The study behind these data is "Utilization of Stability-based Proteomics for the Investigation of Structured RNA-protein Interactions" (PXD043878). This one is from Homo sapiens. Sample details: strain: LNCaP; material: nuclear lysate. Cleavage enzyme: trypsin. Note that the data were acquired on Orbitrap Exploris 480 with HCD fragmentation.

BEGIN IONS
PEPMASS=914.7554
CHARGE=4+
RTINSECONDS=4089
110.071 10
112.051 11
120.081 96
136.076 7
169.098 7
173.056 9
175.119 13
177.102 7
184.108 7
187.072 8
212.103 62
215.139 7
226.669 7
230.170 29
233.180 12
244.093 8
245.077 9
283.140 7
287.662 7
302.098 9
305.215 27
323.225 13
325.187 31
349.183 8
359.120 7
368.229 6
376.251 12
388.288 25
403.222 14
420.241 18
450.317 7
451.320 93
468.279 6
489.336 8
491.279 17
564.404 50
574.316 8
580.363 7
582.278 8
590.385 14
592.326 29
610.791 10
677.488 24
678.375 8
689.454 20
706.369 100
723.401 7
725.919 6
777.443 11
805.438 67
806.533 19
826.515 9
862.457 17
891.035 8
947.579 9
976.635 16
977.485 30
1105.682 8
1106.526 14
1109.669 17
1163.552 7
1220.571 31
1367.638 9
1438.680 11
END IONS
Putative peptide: (tmtpro)-DATNVGDEGGFAPNILENK(tmtpro)EGLELLK(tmtpro) 0.99
PTMs: a TMTpro tag on the N-terminus, a TMTpro tag on K19 and a TMTpro tag on K26
Chemical formula: C143[13C]21H266N34[15N]6O52
Calculated monoisotopic mass: 3654.9926 Da
Bonds covered: 21 of 25
Protein match: Alpha-enolase (ENO1, P06733)
Position in protein: 203-228
Neutral mass: 3654.992 Da
Order not shown by the fragments: P13-I15, N18-K19, G21-L22
Annotation: 706.369 is b4, 120.081 is F immonium, 451.320 is y1, 805.438 is b5, 212.103 is internal PN, 564.404 is y2, 1220.571 is b10, 325.187 is internal PNI, 977.485 is b7, 592.326 is b3, 305.215 is whole tag, 677.488 is y3, 806.533 is y4, 420.241 is b1, 1109.669 is y14^2, 491.279 is b2, 862.457 is b6, 976.635 is y6, 1106.526 is b8, 1438.680 is b12, 777.443 is a5, 245.077 is internal DE, 1367.638 is b11, 826.515 is y9^2, 173.056 is internal GD, 947.579 is y11^2, 302.098 is internal GDE, 244.093 is internal EN, 1105.682 is y7, 891.035 is y10^2, 574.316 is b3-H2O, 187.072 is internal EG, 678.375 is a4, 169.098 is internal AP, 1163.552 is b9, 359.120 is internal GDEG, 184.108 is internal PN-CO, 283.140 is internal APN